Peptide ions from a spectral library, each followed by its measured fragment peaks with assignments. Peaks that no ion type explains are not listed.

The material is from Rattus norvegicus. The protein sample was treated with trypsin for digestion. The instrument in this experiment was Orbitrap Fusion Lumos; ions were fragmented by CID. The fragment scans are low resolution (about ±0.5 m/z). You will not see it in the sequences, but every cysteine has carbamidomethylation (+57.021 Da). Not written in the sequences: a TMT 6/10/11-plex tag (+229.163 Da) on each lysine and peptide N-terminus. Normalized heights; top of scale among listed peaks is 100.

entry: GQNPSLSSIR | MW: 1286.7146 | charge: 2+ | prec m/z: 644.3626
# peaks
[415.24,14] = b(2)
[501.22,11] = a(3)
[529.32,48] = b(3)
[635.52,100] = prec-H2O++
[713.34,12] = b(5)
[759.43,46] = y(7)
[826.42,27] = b(6)
[873.42,23] = y(8)
[913.46,22] = b(7)
[982.56,15] = b(8)-H2O
[1000.48,20] = b(8)
[1001.53,10] = y(9)
[1095.63,14] = b(9)-H2O
[1113.56,22] = b(9)
Confidence: firm

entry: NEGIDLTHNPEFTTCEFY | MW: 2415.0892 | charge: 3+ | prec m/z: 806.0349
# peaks
[329.14,11] = y(2)
[612.54,27] = b(9)++
[618.07,23] = y(4)
[719.22,14] = y(5)
[725.54,100] = b(11)++
[799.03,46] = b(12)++
[820.24,17] = y(6)
[840.77,24] = b(13)-H2O++ or b(13)-NH3++
[849.61,56] = b(13)++
[899.83,43] = b(14)++
[967.35,27] = y(7)
[968.30,12] = y(7) isotope
[980.23,31] = b(15)++
[1044.47,85] = b(16)++
[1109.59,7] = b(8)
[1118.30,37] = b(17)++
Confidence: firm